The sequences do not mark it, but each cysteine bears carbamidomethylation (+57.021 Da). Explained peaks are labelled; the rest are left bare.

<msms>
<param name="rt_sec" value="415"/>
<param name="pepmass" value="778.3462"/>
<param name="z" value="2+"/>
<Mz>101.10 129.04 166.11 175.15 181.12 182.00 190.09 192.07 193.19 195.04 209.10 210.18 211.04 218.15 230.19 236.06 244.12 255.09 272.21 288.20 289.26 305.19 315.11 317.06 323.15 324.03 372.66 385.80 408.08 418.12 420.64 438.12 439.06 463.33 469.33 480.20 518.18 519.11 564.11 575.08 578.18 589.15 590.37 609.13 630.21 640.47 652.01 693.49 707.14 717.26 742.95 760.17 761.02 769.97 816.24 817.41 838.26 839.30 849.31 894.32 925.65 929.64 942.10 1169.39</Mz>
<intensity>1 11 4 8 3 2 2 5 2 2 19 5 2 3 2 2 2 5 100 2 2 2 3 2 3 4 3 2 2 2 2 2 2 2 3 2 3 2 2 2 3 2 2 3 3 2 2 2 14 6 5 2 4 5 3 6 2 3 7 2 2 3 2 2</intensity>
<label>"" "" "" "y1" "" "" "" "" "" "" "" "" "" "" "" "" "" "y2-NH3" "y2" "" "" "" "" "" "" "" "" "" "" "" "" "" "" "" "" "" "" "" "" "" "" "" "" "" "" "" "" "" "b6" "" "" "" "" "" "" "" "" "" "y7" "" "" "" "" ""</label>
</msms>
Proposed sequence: KVGCFDPYSDDPR
Chance of being right: 90%
Modifications: only the fixed ones
Molecular formula: C67H98N18O23S
Error: +0.4 ppm
Matched intensity: 43%
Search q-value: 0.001
Measured neutral mass: 1554.678 Da

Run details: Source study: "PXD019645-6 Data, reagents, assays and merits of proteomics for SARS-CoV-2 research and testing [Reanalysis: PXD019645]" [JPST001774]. Cell line lysates digested to peptides, analysed on an Orbitrap Fusion Lumos; includes stable isotope labelled and PRM assays; these runs are reprocessed search results. The protease used was trypsin. Mass spectrometer used: Orbitrap Fusion Lumos. Fragment tolerance: 0.5 m/z.